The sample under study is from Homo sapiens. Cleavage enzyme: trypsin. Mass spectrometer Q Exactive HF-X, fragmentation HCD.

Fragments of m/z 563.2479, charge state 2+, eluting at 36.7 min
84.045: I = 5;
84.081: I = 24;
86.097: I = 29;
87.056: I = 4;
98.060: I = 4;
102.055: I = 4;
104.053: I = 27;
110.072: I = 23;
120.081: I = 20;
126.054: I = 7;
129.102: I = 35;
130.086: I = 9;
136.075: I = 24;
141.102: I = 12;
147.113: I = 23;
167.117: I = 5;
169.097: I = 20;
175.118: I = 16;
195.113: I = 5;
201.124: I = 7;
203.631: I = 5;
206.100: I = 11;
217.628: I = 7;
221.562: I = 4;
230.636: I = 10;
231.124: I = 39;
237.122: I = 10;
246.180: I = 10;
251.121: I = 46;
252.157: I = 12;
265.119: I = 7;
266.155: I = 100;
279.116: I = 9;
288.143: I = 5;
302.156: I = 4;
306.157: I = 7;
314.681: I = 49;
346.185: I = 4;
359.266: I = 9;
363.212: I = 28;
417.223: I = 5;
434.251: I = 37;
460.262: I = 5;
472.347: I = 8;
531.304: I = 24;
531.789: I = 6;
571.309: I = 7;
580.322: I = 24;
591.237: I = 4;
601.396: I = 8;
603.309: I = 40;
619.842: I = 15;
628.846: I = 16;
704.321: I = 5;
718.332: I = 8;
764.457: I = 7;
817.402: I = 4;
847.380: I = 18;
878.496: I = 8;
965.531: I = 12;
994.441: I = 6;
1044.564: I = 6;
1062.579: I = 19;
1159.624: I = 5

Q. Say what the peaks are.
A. 175.12 is y1, 603.31 is y5, 302.16 is y5 2+, 718.33 is y6, 847.38 is y7, 994.44 is y8, 279.12 is b2, 251.12 is a2, 84.05 is imm. E-H2O, 102.06 is imm. E, 104.05 is imm. M, 120.08 is imm. F

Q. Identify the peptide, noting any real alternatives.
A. MFEDPETTR
Assignment confidence: confident
Competing matches: nothing close
Likely co-fragmented peptide: KHPAPPPSNYEILVK/3 at m/z 563.98, with 147.11 is y1, 246.18 is y2, 359.27 is y3, 363.21 is b3, 434.25 is b4, 472.35 is y4, 531.30 is b5, 764.46 is y6, 878.50 is y7, 965.53 is y8, 1062.58 is y9